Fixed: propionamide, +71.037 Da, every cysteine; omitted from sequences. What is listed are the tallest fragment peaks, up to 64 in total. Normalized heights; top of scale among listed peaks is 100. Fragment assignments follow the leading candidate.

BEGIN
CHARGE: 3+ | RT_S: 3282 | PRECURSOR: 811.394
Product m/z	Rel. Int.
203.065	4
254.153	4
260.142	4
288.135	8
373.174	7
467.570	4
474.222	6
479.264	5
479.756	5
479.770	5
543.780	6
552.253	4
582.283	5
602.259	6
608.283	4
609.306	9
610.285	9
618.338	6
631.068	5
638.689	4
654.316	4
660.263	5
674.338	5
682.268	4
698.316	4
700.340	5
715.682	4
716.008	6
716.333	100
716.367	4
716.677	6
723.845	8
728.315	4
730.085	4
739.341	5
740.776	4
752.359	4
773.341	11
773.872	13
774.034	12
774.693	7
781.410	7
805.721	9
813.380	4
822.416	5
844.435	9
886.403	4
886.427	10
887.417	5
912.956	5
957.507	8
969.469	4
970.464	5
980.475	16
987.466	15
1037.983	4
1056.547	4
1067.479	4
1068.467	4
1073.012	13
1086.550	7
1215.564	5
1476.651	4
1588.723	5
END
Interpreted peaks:
| m/z | ion |
|---|---|
| 203.065 | int(SD) |
| 260.142 | a2+ |
| 288.135 | b2+ |
| 479.264 | y9++ |
| 479.770 | y9++ 13C |
| 543.780 | y10++ |
| 582.283 | a5+ |
| 602.259 | y6-NH3+ |
| 608.283 | b10++ |
| 609.306 | y11++ |
| 610.285 | b5+ |
| 698.316 | y7-H2O+ |
| 715.682 | y19+++ |
| 716.333 | y7+ |
| 773.341 | b6+ |
| 773.872 | y14++ |
| 805.721 | parent-NH3+++ |
| 844.435 | y8+ |
| 886.427 | b7+ |
| 957.507 | y9+ |
| 969.469 | b8-H2O+ |
| 970.464 | b8-NH3+ |
| 980.475 | y17++ |
| 987.466 | b8+ |
| 1067.479 | b9-NH3+ |
| 1073.012 | y19++ |
| 1086.550 | y10+ |
| 1215.564 | b10+ |
| 1588.723 | b13+ |
Candidate: ICANHYITPMMELKPNAGSDR (prob. 0.99)
PTMs: only the fixed ones | Elemental formula: C103H166N30O32S3 | Intensity explained: 64% | Bonds covered: 11 of 20 | Protein: Ran-specific GTPase-activating protein (RANBP1, P43487) | Observed mass: 2431.160 Da

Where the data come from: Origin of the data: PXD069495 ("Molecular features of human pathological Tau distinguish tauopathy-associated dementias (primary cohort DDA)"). This sample is of Homo sapiens origin. Recorded for this sample: material: cerebral cortex; clinical group: Alzheimer disease; extract: sarkosyl-insoluble fraction. The enzyme used for digestion was trypsin. Measured on timsTOF Pro.